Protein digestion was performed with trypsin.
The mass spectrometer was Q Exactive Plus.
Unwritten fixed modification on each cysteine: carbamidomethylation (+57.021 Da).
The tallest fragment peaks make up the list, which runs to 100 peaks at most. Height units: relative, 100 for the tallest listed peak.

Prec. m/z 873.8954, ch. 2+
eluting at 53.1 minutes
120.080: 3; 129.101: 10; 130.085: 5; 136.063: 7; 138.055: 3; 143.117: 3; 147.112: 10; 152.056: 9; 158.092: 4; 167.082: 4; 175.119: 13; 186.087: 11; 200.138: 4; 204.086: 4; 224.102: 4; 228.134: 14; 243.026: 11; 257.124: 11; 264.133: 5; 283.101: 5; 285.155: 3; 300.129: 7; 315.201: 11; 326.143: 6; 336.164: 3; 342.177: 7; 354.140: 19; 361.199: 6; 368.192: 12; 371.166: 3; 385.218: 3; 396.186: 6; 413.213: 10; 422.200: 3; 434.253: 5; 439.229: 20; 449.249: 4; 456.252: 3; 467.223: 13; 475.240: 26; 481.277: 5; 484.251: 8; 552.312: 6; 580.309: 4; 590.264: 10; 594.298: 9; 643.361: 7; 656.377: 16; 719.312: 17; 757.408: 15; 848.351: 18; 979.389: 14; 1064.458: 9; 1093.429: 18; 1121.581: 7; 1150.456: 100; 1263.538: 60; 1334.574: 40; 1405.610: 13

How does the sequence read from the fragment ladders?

For precursor m/z 873.8954 and charge 2+: neutral mass 1745.776 Da.

For the y series, read from the C-terminus and start from water plus a proton (19.018):
y1 175.119: +156.101 = R
y2 361.199: +186.080 = W
y3 475.240: +114.041 = N
y4 590.264: +115.024 = D
y5 719.312: +129.048 = E
y6 848.351: +129.039 = E
y7 979.389: +131.038 = M
y8 1093.429: +114.040 = N
y9 1150.456: +57.027 = G
y10 1263.538: +113.082 = L/I
y11 1334.574: +71.036 = A
y12 1405.610: +71.036 = A
Between the last y ion and the whole peptide (MH+): 341.17 = a gap (residues unknown)

b ladder as read from the N-terminus, with a proton (1.007) as the base:
b(n) 228.134: +227.127 = possibly A + R, or L/I + N, or Q + V
b(n) 342.177: +114.043 = N
b(n) 413.213: +71.036 = A
b(n) 484.251: +71.038 = A

These singly charged ions give only part of the sequence: <gap 227.127>NAALGNMEEDNWR. Leu and Ile weigh the same, so both are written L.

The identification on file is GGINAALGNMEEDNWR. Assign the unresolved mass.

- GGI: calculated 227.127, observed 227.127
Total: 1745.779 Da calculated, 1745.776 Da from the precursor.

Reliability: 99%
Annotation:
175.119 → y1
361.199 → y2
475.240 → y3
590.264 → y4
719.312 → y5
848.351 → y6
979.389 → y7
1093.429 → y8
1150.456 → y9
1263.538 → y10
1334.574 → y11
1405.610 → y12
228.134 → b3
342.177 → b4
413.213 → b5
484.251 → b6
158.092 → y1-NH3
396.186 → b5-NH3
467.223 → b6-NH3
580.309 → b7-NH3
200.138 → a3
385.218 → a5
456.252 → a6
186.087 → internal-NA
257.124 → internal-NAA
285.155 → internal-GIN